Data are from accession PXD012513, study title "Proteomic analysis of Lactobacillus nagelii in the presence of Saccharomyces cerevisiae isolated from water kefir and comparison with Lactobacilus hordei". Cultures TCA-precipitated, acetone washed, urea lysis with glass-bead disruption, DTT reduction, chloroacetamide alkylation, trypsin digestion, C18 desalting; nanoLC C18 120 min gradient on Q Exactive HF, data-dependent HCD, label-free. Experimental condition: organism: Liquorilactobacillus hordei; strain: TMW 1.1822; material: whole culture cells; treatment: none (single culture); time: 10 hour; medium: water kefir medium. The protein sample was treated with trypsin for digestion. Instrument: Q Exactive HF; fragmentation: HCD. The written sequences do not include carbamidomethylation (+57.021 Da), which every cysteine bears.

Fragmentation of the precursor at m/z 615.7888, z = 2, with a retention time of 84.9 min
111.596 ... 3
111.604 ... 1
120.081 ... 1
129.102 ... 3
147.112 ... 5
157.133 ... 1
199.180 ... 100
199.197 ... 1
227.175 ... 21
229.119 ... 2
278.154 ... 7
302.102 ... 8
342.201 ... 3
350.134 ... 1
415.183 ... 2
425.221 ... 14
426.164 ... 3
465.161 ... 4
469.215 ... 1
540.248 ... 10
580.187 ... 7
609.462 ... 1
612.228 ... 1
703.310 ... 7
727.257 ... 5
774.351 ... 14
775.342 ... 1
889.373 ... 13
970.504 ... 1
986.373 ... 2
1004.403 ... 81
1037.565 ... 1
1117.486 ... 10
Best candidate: LIDDAYDFMK
Assignment confidence: very high, 99%
Modified residues: none | Formula: C56H83N11O18S | Mass error: -0.6 ppm | Matched intensity: 90% | Cleavages seen: 9 of 9 | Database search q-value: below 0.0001 | Observed mass: 1229.563 Da | Order not shown by the fragments: none
Ion assignments:
147.112,y(1) +K
278.154,y(2) +M
425.221,y(3) +F
540.248,y(4) +D
703.310,y(5) +Y
774.351,y(6) +A
889.373,y(7) +D
1004.403,y(8) +D
1117.486,y(9) +I
227.175,b(2) +LI
342.201,b(3) +D
129.102,y(1)-H2O
199.180,a(2)
229.119,internal ID
350.134,internal DAY
415.183,internal IDDA
426.164,internal YDF
465.161,internal DDAY
120.081,Imm-F